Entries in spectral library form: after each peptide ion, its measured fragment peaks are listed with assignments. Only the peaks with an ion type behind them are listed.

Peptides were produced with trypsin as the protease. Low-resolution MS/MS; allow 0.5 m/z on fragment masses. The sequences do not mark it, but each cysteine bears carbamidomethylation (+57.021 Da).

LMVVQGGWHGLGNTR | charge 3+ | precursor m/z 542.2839
217.1; 5 a2
245.1; 8 b2
344.3; 3 b3
377.7; 2 y7^2
447.3; 2 y4
591.9; 12 y11^2
617.5; 5 y6
641.4; 43 y12^2
690.9; 100 y13^2
756.5; 10 y14^2
P(correct): 0.99

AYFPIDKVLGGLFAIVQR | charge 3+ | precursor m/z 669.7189
367.3; 11 y6^2
382.2; 5 b3
402.3; 30 y3
515.3; 49 y4
516.4; 6 y4 13C
542.9; 11 y15^3
581.5; 25 b11^2
586.3; 56 y5
587.4; 9 y5 13C
591.8; 55 y16^3
637.8; 37 b12^2
711.6; 26 b13^2
716.5; 5 y6-17
733.3; 90 y6
738.1; 8 b14-18^2
747.1; 38 b14^2
803.7; 55 b15^2
805.0; 12 y15-17^2 or y15-18^2
813.8; 100 y15^2
817.5; 5 b7-18
853.2; 27 b16^2
887.5; 14 y16^2
903.7; 6 y8
917.3; 12 b17^2
934.7; 9 b8
1047.6; 5 b9
1104.8; 6 b10
1161.9; 13 b11
1162.8; 7 b11 13C
1274.8; 5 b12
P(correct): 0.99

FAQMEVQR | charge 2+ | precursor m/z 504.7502
175.1; 7 y1
191.2; 15 a2
219.1; 14 b2
303.2; 26 y2
347.2; 31 b3
386.8; 94 y6-18^2
395.8; 45 y6^2
402.3; 37 y3
450.3; 6 a4
460.2; 6 b4-18
531.4; 54 y4
607.2; 12 b5
662.5; 100 y5
663.6; 4 y5 13C
706.4; 9 b6
773.5; 13 y6-17
790.5; 53 y6
834.5; 6 b7
861.5; 10 y7
P(correct): 0.99